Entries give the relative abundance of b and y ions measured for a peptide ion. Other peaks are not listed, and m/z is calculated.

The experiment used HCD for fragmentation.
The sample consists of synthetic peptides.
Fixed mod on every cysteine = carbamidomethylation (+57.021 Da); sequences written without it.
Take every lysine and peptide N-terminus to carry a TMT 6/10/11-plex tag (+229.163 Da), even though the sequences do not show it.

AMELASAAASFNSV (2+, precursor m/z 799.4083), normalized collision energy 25
205.118 14 y2
319.161 23 y3
466.230 17 y4
553.262 24 y5
745.412 23 b5
832.444 34 b6
903.481 40 b7
974.518 100 b8
1045.555 90 b9
1132.587 49 b10

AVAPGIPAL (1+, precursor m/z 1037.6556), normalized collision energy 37
203.139 3 y2
300.192 36 y3
301.207 61 b1
400.276 97 b2
413.276 1 y4
471.313 100 b3
567.350 3 y6
568.366 6 b4
625.387 77 b5
738.471 18 b6

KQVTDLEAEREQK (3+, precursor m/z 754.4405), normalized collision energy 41
358.247 5 b2++
376.276 46 y1
395.243 20 y4++
407.781 6 b3++
495.283 39 y6++
504.334 28 y2
515.818 78 b5++
572.361 14 b6++
587.428 26 b1
616.346 100 y8++
633.377 23 y3
636.882 21 b7++
672.400 12 b8++
715.487 15 b2
736.922 5 b9++
773.917 7 y11++
789.478 9 y4
814.555 9 b3
989.558 6 y6
1030.630 47 b5
1118.600 7 y7
1143.714 7 b6
1231.684 14 y8
1272.756 11 b7

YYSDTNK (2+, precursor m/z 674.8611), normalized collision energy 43
376.276 33 y1
393.234 100 b1
490.319 18 y2
556.297 40 b2
591.366 83 y3
643.329 28 b3
706.393 17 y4
758.356 76 b4
793.425 22 y5
956.489 25 y6

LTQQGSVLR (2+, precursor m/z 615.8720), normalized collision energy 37
175.119 89 y1
288.203 9 y2
343.254 43 b1
387.271 6 y3
444.302 22 b2
474.303 4 y4
531.325 18 y5
572.361 37 b3
659.383 16 y6
700.419 24 b4
757.441 29 b5
787.442 26 y7
844.473 94 b6
888.490 100 y8
943.541 52 b7
1056.625 36 b8

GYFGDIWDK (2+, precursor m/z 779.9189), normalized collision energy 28
287.192 6 b1
376.276 100 y1
450.255 13 b2
491.303 11 y2
597.323 7 b3
654.345 6 b4
677.382 16 y3
769.372 65 b5
790.466 43 y4
882.456 15 b6
962.514 8 y6
1068.535 7 b7
1109.583 11 y7
1183.562 50 b8

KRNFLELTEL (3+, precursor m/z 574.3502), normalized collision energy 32
132.102 27 y1
261.145 3 y2
294.218 2 b1++
362.192 3 y3
372.268 2 b2++
429.290 2 b3++
502.824 4 b4++
559.366 10 b5++
623.887 100 b6++
680.429 57 b7++
730.953 49 b8++
795.474 54 b9++

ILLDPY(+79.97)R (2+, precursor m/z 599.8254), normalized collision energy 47
175.119 49 y1
343.254 34 b1
418.149 4 y2
456.338 25 b2
515.201 100 y3
569.422 7 b3
684.449 23 b4
856.396 2 y6

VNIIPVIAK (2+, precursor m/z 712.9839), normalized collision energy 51
329.239 42 b1
330.236 2 y4++
376.276 14 y1
443.282 100 b2
447.313 15 y2
556.366 20 b3
560.397 8 y3
659.465 2 y4
669.450 6 b4
756.518 4 y5

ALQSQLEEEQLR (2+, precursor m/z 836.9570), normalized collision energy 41
175.119 88 y1
288.203 13 y2
301.207 100 b1
414.291 49 b2
416.262 29 y3
542.350 52 b3
545.304 25 y4
629.382 27 b4
674.347 20 y5
757.441 54 b5
803.389 8 y6
870.525 17 b6
916.473 9 y7
999.567 16 b7
1044.532 4 y8
1128.610 8 b8
1131.564 14 y9
1257.652 6 b9
1259.623 5 y10
1372.707 8 y11
1385.711 1 b10

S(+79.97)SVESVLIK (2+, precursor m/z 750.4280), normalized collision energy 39
376.276 100 y1
397.169 15 b1
484.201 2 b2
489.360 47 y2
583.269 5 b3
602.444 38 y3
712.312 6 b4
788.544 17 y5
917.587 10 y6
1011.496 3 b7
1016.655 4 y7
1103.687 5 y8